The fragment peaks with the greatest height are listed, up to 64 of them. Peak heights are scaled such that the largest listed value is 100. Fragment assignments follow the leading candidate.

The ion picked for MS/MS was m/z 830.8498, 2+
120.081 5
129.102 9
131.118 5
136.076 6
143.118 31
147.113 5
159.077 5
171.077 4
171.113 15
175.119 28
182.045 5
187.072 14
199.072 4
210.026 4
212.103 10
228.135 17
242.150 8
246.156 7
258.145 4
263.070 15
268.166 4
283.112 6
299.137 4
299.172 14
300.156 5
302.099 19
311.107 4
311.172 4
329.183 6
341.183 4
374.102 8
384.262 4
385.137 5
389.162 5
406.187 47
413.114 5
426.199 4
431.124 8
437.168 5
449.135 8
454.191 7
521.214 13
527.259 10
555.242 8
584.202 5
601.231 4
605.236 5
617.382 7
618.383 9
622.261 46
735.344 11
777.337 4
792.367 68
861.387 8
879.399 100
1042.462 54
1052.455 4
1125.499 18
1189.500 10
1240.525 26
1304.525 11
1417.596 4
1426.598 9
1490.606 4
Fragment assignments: 175.119: y1 | 246.156: y2 | 406.187: y3 | 521.214: y4 | 622.261: y5 | 735.344: y6 | 792.367: y7 | 879.399: y8 | 1042.462: y9 | 1189.500: y10 | 1304.525: y11 | 171.113: b2 | 228.135: b3 | 389.162: y3-17 | 605.236: y5-17 | 861.387: y8-18 | 1125.499: y10-64 | 1240.525: y11-64 | 1426.598: y13-64 | 454.191: b5-18 | 555.242: b6-64 | 601.231: b6-18 | 143.118: a2 | 159.077: int GE-28 | 187.072: int GE | 258.145: int SGI | 263.070: int DM[Oxidation] | 283.112: int M[Oxidation]Y-28 | 300.156: int LGE | 302.099: int GED | 311.107: int M[Oxidation]Y | 449.135: int GEDM[Oxidation] | 136.076: Y immonium
Best hit: GLGEDM[Oxidation]YSGITDC[Carbamidomethyl]AR, probability 99%
Calculated mass: 1659.6869 Da
Share of listed intensity explained: 78%
Protein's organism: Homo sapiens
Observed mass: 1659.685 Da

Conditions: Organism: Homo sapiens. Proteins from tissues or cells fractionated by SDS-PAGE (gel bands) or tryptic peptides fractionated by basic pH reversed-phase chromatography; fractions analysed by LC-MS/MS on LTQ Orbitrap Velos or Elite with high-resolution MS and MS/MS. Sample conditions: clinical group: histologically normal; time: fetal; material: liver; extract: basic reversed-phase peptide fractionation; method: basic reversed-phase fractionation, LTQ Orbitrap Elite; fraction: 16. Proteolysis was carried out with trypsin. The experiment used HCD for fragmentation.